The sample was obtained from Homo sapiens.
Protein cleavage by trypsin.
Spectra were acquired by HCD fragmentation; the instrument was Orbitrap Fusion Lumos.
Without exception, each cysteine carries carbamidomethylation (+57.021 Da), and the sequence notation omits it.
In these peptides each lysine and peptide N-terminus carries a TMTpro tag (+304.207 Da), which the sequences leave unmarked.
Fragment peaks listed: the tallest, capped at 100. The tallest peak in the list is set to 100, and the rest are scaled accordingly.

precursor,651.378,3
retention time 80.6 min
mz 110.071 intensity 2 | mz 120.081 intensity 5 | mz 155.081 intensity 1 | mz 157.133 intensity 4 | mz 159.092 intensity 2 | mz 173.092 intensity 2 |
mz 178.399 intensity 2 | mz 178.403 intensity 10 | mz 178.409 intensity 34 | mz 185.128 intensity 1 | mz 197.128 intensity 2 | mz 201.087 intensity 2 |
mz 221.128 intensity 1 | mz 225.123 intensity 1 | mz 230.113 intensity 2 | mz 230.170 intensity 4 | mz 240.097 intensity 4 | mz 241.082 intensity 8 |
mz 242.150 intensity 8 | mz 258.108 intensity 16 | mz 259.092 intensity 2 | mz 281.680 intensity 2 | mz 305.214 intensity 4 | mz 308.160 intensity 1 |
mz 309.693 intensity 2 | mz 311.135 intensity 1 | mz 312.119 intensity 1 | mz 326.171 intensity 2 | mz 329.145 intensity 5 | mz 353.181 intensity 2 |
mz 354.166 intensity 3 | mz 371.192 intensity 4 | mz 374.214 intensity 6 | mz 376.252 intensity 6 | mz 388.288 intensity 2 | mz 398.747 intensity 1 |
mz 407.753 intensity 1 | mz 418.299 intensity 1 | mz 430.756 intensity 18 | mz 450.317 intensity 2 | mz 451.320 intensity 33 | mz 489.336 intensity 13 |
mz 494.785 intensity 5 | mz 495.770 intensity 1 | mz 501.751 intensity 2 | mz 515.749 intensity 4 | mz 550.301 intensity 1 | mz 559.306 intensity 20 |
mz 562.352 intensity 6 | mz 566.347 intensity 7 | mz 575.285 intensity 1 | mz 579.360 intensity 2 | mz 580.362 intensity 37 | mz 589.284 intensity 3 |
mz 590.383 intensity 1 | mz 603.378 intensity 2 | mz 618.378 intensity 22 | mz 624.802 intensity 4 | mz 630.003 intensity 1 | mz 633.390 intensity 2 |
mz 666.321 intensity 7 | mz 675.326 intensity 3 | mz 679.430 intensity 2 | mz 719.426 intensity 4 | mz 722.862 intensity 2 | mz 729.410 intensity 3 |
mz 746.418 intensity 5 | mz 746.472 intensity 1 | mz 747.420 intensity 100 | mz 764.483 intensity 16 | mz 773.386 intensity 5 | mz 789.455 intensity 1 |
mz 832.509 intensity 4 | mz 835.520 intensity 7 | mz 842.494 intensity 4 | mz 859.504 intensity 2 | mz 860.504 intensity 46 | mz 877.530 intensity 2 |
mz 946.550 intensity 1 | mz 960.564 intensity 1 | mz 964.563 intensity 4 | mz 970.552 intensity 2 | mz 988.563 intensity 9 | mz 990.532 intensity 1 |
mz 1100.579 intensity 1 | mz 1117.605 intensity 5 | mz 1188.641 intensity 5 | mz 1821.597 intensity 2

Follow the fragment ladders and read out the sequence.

The precursor, m/z 651.378 with charge state 3+, has neutral mass 1951.112 Da.

y series, read from the C-terminus, beginning at water plus a proton (19.018):
y1 451.320: +432.302 = K(+304.21)
y2 580.362: +129.042 = E
y4 764.483: +184.121 = possibly A + L/I (order not shown)
y5 835.520: +71.037 = A
y6 964.563: +129.043 = E
Going from the last y ion to the whole peptide (MH+): 987.56 = an unread stretch

b fragments, read from the N-terminus, starting with one proton (1.007):
b1 376.252: +375.245 = A with the terminal +304.21
b2 489.336: +113.084 = L/I
b3 618.378: +129.042 = E
b4 747.420: +129.042 = E
b5 860.504: +113.084 = L/I
b6 988.563: +128.059 = Q
b7 1117.605: +129.042 = E
b8 1188.641: +71.036 = A

Result: ALEELQEA<184.121>EK, incomplete where a mass is shown. Mass does not tell L from I, so L stands for either.

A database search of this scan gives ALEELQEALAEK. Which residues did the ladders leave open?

LA weighs 184.121, for the gap of 184.121.
Calculated mass 1951.112 Da; observed 1951.112 Da.

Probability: 99%
Fragment assignments: 157.133 [int AL-28], 173.092 [int EA-28], 185.128 [int AL], 201.087 [int EA], 230.113 [int QE-28], 240.097 [int QE-18], 241.082 [int EE-18], 242.150 [int LQ], 258.108 [int QE], 259.092 [int EE], 281.680 [y2-18^2+], 305.214 [whole tag], 311.135 [int QEA-18], 329.145 [int QEA], 353.181 [int ELQ-18], 371.192 [int ELQ], 376.252 [b1], 451.320 [y1], 489.336 [b2], 562.352 [y2-18], 580.362 [y2], 590.383 [a3], 618.378 [b3], 633.390 [y3-18], 719.426 [a4], 729.410 [b4-18], 746.472 [y4-18], 747.420 [b4], 764.483 [y4], 832.509 [a5], 835.520 [y5], 842.494 [b5-18], 860.504 [b5], 946.550 [y6-18], 960.564 [a6], 964.563 [y6], 970.552 [b6-18], 988.563 [b6], 1100.579 [b7-17], 1117.605 [b7], 1188.641 [b8]